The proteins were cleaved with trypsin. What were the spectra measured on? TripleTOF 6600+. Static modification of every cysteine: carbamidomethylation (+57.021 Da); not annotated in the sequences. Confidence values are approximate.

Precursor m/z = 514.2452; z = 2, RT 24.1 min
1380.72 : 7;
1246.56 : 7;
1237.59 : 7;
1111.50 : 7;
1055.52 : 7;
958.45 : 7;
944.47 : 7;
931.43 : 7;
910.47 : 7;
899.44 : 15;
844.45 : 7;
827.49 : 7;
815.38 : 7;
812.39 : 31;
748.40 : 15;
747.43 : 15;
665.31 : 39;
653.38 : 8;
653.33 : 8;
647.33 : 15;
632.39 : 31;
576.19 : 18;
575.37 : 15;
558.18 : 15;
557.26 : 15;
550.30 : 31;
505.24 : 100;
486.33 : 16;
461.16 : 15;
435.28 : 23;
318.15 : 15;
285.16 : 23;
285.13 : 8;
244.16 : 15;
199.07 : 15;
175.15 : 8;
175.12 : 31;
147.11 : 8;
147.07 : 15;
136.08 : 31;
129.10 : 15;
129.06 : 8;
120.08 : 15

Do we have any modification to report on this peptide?
Modifications to report: none.

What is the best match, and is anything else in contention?
#1 QSFDDFLR: 0.99

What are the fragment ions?
120.08,immonium F
175.12,y1
199.07,b2-NH3
435.28,y3
461.16,b4-NH3
505.24,precursor-H2O^2
550.30,y4
576.19,b5-NH3
665.31,y5
812.39,y6
899.44,y7

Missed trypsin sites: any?
Zero missed sites.

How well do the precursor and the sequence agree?
Since the calculated m/z is 514.2458, the error works out to -1.2 ppm.